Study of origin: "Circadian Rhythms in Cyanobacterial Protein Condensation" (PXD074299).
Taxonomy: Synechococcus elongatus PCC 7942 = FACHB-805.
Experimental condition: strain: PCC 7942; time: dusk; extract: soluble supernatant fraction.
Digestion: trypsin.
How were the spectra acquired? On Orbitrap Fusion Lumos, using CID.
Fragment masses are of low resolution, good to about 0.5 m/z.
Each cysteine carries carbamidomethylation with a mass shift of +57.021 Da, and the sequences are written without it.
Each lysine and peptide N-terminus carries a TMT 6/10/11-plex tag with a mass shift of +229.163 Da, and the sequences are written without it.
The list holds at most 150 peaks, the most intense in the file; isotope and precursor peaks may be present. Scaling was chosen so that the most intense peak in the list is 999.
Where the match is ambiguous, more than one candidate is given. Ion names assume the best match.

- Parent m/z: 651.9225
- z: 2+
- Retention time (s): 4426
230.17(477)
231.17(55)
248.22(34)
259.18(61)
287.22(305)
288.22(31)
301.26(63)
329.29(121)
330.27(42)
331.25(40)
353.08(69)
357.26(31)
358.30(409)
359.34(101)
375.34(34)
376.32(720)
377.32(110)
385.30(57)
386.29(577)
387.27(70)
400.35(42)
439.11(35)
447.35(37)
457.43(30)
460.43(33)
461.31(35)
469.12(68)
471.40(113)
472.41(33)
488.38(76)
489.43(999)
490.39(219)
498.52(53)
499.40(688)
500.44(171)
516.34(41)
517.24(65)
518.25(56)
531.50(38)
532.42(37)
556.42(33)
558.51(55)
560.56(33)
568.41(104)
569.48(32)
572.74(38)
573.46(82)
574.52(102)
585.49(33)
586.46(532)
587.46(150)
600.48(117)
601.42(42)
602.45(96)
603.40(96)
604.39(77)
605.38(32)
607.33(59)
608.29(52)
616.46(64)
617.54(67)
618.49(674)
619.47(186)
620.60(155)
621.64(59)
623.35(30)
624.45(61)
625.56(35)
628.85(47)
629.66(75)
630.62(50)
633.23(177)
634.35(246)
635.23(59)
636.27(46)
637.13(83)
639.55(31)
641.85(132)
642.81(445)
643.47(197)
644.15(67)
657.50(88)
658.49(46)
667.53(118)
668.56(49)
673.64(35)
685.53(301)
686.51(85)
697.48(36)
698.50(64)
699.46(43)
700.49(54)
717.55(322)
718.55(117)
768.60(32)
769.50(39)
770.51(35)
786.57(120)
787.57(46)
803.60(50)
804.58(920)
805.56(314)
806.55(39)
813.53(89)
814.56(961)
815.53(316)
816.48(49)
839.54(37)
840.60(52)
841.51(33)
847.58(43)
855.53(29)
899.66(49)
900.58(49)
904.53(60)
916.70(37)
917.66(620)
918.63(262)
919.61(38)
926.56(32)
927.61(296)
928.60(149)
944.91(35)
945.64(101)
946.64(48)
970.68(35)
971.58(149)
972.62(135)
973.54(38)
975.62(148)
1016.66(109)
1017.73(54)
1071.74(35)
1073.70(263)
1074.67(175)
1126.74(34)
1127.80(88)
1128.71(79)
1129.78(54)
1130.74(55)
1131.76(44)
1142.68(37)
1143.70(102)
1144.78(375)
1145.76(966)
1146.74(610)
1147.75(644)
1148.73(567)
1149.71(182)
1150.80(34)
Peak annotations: 376.32 [y1], 489.43 [y2], 618.49 [y3], 717.55 [y4], 804.58 [y5], 917.66 [y6], 1016.66 [y7], 287.22 [b1], 386.29 [b2], 499.40 [b3], 586.46 [b4], 685.53 [b5], 814.56 [b6], 927.61 [b7], 600.48 [y3-H2O], 700.49 [y4-NH3], 900.58 [y6-NH3], 568.41 [b4-H2O], 667.53 [b5-H2O], 358.30 [a2], 657.50 [a5], 471.40 [a3 or y2-H2O], 786.57 [y5-H2O or a6], 642.81 [parent-H2O^2], 377.32 [y1 13C], 387.27 [b2 13C], 490.39 [y2 13C], 500.44 [b3 13C], 569.48 [b4-H2O 13C], 587.46 [b4 13C], 619.47 [y3 13C], 668.56 [b5-H2O 13C], 686.51 [b5 13C], 718.55 [y4 13C], 805.56 [y5 13C], 815.53 [b6 13C], 918.63 [y6 13C], 928.60 [b7 13C], 1017.73 [y7 13C]
Peptide call: GVLSVELK
Confidence: 0.99
Calculated mass: 1301.8324 Da
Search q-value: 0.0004
Observed mass: 1301.830 Da
Residues whose order the peaks leave open: none